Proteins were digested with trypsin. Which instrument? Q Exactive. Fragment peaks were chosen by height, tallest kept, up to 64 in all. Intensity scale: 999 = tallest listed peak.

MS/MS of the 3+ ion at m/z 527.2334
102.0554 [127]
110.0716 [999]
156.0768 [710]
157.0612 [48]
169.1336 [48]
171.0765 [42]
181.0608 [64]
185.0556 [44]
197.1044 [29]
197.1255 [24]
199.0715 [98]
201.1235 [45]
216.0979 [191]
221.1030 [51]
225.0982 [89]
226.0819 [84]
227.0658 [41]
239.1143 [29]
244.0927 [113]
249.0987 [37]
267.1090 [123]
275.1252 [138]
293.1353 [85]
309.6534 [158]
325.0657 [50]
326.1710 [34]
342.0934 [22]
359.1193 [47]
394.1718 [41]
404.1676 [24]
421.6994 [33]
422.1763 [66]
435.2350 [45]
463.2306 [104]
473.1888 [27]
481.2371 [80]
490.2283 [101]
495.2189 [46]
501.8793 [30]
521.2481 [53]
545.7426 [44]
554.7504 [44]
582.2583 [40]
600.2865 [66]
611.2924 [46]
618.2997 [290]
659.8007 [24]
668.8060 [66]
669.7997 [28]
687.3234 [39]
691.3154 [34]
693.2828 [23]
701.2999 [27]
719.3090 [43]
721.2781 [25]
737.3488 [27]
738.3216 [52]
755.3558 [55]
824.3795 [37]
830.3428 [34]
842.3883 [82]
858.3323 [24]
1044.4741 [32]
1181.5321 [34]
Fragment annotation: 156.08: y1+ +H, 293.14: y2+ +H, 422.18: y3+ +E, 521.25: y4+ +V, 618.30: y5+ +P, 309.65: y5++, 755.36: y6+ +H, 842.39: y7+ +S, 421.70: y7++, 490.23: y8++ +H, 554.75: y9++ +E, 611.29: y10++ +L, 668.81: y11++ +D, 244.09: b2+ +NE, 359.12: b3+ +D, 275.13: y2-H2O+, 404.17: y3-H2O+, 600.29: y5-H2O+, 737.35: y6-H2O+, 824.38: y7-H2O+, 545.74: y9-H2O++, 659.80: y11-H2O++, 226.08: b2-H2O+, 227.07: b2-NH3+, 342.09: b3-NH3+, 721.28: b6-NH3+, 473.19: b8-NH3++, 216.10: a2+, 197.10: internal HS-CO, 225.10: internal HS, 239.11: internal EH-CO, 249.10: internal EH-H2O, 267.11: internal EH, 326.17: internal PVE, 463.23: internal HPVE, 495.22: internal DLEH, 102.06: Imm-E, 110.07: Imm-H
Assignment: NEDLEHSHPVEHH [99%]
Molecular formula: C66H94N22O24; Monoisotopic mass: 1578.6811 Da; Error: -1.7 ppm; Matched intensity: 79%; Backbone bonds with an ion: 11 of 12; Neutral mass: 1578.678 Da